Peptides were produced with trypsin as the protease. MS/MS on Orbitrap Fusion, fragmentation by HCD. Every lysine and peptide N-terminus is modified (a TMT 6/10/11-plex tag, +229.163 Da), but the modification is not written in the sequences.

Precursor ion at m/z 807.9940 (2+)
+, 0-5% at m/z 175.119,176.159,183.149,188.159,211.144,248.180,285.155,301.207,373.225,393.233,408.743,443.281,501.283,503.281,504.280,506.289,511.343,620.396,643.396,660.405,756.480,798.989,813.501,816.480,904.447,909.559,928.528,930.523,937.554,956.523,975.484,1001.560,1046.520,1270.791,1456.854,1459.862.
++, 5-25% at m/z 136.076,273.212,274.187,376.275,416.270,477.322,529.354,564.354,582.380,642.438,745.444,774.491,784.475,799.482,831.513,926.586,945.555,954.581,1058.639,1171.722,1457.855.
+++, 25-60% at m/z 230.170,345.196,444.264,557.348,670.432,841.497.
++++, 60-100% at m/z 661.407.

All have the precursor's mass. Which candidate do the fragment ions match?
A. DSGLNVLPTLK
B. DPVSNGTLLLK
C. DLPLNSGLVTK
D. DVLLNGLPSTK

DVLLNGLPSTK, choice D. Matching the b and y ions to the spectrum gives 4 for A, 3 for B, 4 for C and 17 for D.

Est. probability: 0.99
Peak labels: 183.149 -> int LP-CO; 211.144 -> int LP; 230.170 -> intact tag; 285.155 -> int LNG; 345.196 -> b1; 376.275 -> y1; 416.270 -> a2; 444.264 -> b2; 477.322 -> y2; 529.354 -> a3; 557.348 -> b3; 564.354 -> y3; 642.438 -> a4; 643.396 -> y4-H2O; 661.407 -> y4; 670.432 -> b4; 756.480 -> y5-H2O; 774.491 -> y5; 784.475 -> b5; 798.989 -> prec-H2O++; 799.482 -> prec-NH3++; 813.501 -> y6-H2O; 831.513 -> y6; 841.497 -> b6; 926.586 -> a7; 928.528 -> y7-NH3; 937.554 -> b7-NH3; 945.555 -> y7; 954.581 -> b7; 1058.639 -> y8; 1171.722 -> y9; 1270.791 -> y10